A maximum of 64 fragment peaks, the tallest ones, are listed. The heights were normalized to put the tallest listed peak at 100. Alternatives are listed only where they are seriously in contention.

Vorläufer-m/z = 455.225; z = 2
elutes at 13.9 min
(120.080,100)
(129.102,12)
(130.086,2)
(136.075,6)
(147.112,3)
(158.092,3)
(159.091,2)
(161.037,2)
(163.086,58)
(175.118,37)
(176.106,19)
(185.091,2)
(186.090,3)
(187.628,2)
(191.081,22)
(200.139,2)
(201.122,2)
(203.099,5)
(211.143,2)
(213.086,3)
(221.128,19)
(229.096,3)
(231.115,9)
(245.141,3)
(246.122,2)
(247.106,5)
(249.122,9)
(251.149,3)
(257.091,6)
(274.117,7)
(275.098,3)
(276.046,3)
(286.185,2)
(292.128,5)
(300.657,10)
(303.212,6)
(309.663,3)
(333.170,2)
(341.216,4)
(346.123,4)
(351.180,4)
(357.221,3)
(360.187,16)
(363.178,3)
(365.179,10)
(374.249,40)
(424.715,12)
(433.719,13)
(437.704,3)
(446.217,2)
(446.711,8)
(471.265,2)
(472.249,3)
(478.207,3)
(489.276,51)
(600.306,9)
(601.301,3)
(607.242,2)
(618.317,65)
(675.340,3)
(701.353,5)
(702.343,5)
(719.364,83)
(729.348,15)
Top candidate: [Carbamyl]-FTEDAKR (confidence 90%)
PTMs: carbamylation on the N-terminus
Explained intensity: 74%
Backbone bonds with an ion: 6 of 6
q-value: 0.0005
Source protein: Alpha-1-antichymotrypsin (SERPINA3, P01011)
Location: 153-159
Organism: Homo sapiens
Measured neutral mass: 908.435 Da
Order not fixed by the main ion series: none
Interpreted peaks: {"120.080": "Imm-F", "158.092": "y1-17", "163.086": "a1", "175.118": "y1", "191.081": "b1", "200.139": "internal AK", "245.141": "y4^2", "274.117": "b2-18", "286.185": "y2-17", "292.128": "b2", "300.657": "y5-18^2", "303.212": "y2", "309.663": "y5^2", "346.123": "internal TED", "351.180": "y6-18^2", "357.221": "y3-17", "360.187": "y6^2", "374.249": "y3", "446.217": "precursor-18^2", "446.711": "precursor-17^2", "471.265": "y4-18", "472.249": "y4-17", "489.276": "y4", "600.306": "y5-18", "618.317": "y5", "701.353": "y6-18", "702.343": "y6-17", "719.364": "y6"}

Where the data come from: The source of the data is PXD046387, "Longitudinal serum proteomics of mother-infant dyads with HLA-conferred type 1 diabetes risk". Biological source: Homo sapiens. Sample details: material: serum; clinical group: HLA-conferred type 1 diabetes risk; time: time of delivery. Cleaved with trypsin. The fragmentation method was HCD, and the measurements were made on Q Exactive HF.